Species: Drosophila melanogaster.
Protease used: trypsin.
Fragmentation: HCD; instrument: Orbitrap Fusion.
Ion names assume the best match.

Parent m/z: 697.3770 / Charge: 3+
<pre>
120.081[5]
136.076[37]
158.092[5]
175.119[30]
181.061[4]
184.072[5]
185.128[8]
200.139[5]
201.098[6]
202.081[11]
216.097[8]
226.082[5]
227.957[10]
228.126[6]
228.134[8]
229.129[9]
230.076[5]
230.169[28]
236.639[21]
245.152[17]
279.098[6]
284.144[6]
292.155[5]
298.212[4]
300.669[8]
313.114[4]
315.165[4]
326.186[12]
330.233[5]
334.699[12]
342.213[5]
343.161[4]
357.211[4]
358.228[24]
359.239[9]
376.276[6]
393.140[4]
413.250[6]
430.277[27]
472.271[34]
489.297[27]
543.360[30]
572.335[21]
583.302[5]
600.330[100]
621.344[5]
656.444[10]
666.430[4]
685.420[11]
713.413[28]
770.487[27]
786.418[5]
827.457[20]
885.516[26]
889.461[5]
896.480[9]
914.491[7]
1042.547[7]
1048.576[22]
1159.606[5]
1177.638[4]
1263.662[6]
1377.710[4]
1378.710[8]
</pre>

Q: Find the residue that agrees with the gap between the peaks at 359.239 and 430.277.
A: The interval measures 71.038 and matches alanine (A), residue mass 71.037.

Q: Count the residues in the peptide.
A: Peptide length = 16 residues.

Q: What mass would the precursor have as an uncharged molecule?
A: The value is 2089.109 Da, the product of (m/z − 1.00728) and 3.

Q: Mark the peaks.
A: 175.119 y1, 359.239 y3, 430.277 y4, 543.360 y5, 656.444 y6, 770.487 y7, 885.516 y8, 1048.576 y9, 1263.662 y11, 1377.710 y12, 358.228 b1, 472.271 b2, 600.330 b3, 713.413 b4, 827.457 b5, 914.491 b6, 1042.547 b7, 158.092 y1-NH3, 229.129 y2-NH3, 342.213 y3-NH3, 413.250 y4-NH3, 1159.606 y10-NH3, 583.302 b3-NH3, 896.480 b6-H2O, 330.233 a1, 572.335 a3, 685.420 a4, 184.072 NS-H2O internal, 185.128 LA internal, 200.139 IN-CO internal, 202.081 NS internal, 216.097 SQ internal, 228.134 IN internal, 230.076 DN internal, 279.098 YD internal, 298.212 LLA internal, 315.165 INS internal, 343.161 DNL internal, 393.140 YDN internal, 136.076 immonium Y, 230.169 intact tag

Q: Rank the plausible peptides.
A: (tmt)-QNQINSQYDNLLALAR
P(correct): 99%
Competing matches: none close